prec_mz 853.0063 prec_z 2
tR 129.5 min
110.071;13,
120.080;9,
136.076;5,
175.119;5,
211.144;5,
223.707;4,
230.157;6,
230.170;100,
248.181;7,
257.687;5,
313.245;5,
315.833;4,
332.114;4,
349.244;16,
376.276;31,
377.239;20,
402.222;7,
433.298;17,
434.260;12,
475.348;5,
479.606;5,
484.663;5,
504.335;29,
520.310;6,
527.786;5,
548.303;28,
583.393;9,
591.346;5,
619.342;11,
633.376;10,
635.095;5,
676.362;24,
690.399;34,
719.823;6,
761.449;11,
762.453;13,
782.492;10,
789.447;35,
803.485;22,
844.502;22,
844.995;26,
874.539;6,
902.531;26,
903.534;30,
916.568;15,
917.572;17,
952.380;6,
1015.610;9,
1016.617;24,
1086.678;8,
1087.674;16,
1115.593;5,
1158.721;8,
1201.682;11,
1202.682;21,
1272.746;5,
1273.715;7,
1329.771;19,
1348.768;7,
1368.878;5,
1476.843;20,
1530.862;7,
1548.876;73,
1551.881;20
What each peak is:
- y1, 376.276
- y2, 433.298
- y3, 504.335
- y4, 633.376
- y5, 690.399
- y6, 803.485
- y7, 916.568
- y9, 1086.678
- b1, 377.239
- b2, 434.260
- b3, 548.303
- b4, 619.342
- b5, 676.362
- b6, 789.447
- b7, 902.531
- b8, 1015.610
- b10, 1201.682
- a1, 349.244
- a3, 520.310
- a4, 591.346
- a6, 761.449
- a7, 874.539
- precursor-NH3(2+), 844.502
- immonium F, 120.080
- whole tag, 230.170
- b7 isotope, 903.534
- y7 isotope, 917.572
Match: (tmt)-FGNAGLLLGEAGK(tmt)
Est. probability: 99%
PTMs: a TMT 6/10/11-plex tag on the N-terminus and a TMT 6/10/11-plex tag on K13
Matched intensity: 59%
Species: Felis catus

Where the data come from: The sample was prepared from Felis catus. The sample: material: kidney medulla. Proteins were cut into peptides with trypsin. Acquired on Orbitrap Fusion Lumos.